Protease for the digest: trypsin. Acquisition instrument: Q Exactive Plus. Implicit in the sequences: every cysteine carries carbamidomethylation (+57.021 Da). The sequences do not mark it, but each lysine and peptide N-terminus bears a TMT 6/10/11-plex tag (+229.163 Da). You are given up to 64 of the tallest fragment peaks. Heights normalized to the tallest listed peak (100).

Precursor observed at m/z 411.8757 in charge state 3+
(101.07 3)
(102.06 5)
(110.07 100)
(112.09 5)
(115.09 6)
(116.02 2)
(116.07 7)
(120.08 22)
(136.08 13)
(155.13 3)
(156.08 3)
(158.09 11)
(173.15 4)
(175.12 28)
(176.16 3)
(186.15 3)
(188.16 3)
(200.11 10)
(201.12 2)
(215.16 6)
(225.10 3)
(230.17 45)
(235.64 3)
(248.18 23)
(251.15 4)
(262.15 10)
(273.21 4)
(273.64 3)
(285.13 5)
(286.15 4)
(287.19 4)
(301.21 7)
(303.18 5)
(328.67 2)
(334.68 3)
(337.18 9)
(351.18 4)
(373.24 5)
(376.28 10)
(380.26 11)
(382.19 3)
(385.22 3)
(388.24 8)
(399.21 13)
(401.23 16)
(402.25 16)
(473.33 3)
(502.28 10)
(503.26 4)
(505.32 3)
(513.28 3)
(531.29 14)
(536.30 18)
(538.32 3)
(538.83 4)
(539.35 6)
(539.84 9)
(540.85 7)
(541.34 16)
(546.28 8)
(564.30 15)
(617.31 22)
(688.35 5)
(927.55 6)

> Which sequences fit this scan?
  ASNDAFHSR: very high, 99%

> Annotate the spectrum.
110.07: Imm-H | 230.17: tag ion | 175.12: y1+ | 120.08: Imm-F | 617.31: b4+ | 399.21: y3+ | 158.09: y1-NH3+ | 502.28: b3+ | 200.11: y3++ | 262.15: y2+ | 388.24: b2+ | 546.28: y4+ | 301.21: b1+ | 112.09: Imm-R-NH3 | 285.13: int FH | 688.35: b5+ | 273.21: a1+ | 225.10: int HS | 382.19: y3-NH3+ | 273.64: y4++

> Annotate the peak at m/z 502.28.
m/z 502.28 is labelled b3+, which refers to the first 3 residues (ASN), charge 1+.